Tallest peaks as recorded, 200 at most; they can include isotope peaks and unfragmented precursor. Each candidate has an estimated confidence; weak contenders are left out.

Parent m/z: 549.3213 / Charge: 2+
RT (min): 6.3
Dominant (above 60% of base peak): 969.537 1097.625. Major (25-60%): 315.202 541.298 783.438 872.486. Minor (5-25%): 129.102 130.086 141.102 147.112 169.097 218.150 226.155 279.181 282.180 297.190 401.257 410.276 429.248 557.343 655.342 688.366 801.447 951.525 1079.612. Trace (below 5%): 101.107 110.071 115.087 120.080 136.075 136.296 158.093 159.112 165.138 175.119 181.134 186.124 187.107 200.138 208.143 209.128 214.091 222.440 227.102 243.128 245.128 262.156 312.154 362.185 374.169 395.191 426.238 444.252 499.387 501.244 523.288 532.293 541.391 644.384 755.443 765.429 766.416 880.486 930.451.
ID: KPALFPEPAK
Certainty: very high, 99%
Modified residues: none; Mass error: -0.0 ppm; Intensity explained: 89%; Bonds covered: 8 of 9
Marked peaks:
m/z 1097.625: parent
m/z 969.537: y9
m/z 315.202: y3
m/z 541.298: y5
m/z 872.486: y8
m/z 783.438: b7
m/z 129.102: y1-H2O
m/z 801.447: y7
m/z 688.366: y6
m/z 147.112: y1
m/z 169.097: internal-PA
m/z 557.343: b5
m/z 282.180: internal-PAL
m/z 951.525: b9
m/z 655.342: internal-PALFPE
m/z 141.102: internal-PA-CO
m/z 226.155: b2
m/z 130.086: y1-NH3
m/z 429.248: internal-PALF
m/z 297.190: b3
m/z 410.276: b4
m/z 279.181: b3-H2O
m/z 218.150: y2
m/z 227.102: internal-PE
m/z 209.128: b2-NH3
m/z 766.416: b7-NH3
m/z 101.107: a1
m/z 120.080: imm(F)
m/z 374.169: internal-FPE
m/z 395.191: internal-PEPA
m/z 208.143: b2-H2O
m/z 523.288: y5-H2O
m/z 426.238: y4-H2O
m/z 245.128: internal-FP
m/z 765.429: b7-H2O
m/z 755.443: a7
m/z 880.486: b8
m/z 200.138: y2-H2O

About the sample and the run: The digestion used trypsin. Instrument: Orbitrap Fusion Lumos.